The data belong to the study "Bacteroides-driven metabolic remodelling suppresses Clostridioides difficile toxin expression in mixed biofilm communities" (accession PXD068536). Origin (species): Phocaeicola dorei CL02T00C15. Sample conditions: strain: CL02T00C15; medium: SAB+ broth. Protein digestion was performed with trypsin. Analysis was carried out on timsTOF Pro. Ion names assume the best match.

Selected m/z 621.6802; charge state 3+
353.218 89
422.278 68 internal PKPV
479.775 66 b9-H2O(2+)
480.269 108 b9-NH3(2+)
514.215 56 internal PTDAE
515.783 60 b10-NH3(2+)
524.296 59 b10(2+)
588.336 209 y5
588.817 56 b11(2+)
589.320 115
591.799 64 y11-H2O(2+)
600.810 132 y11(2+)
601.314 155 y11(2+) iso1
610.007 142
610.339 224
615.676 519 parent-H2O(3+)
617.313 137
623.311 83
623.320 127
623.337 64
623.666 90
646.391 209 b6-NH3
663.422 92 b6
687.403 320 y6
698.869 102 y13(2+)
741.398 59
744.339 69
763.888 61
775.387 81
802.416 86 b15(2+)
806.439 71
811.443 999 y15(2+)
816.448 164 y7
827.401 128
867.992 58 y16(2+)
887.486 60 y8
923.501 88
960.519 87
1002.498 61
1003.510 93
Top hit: QIPKPVPTDAEVEQAIK (high, 99%)
Modifications: none
Formula: C83H139N21O27
Cleavages seen: 9 of 16
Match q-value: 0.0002
Observed mass: 1862.019 Da
Order taken from the database: P3-K4, P5-V6, P7-D9, E13-A15, I16-K17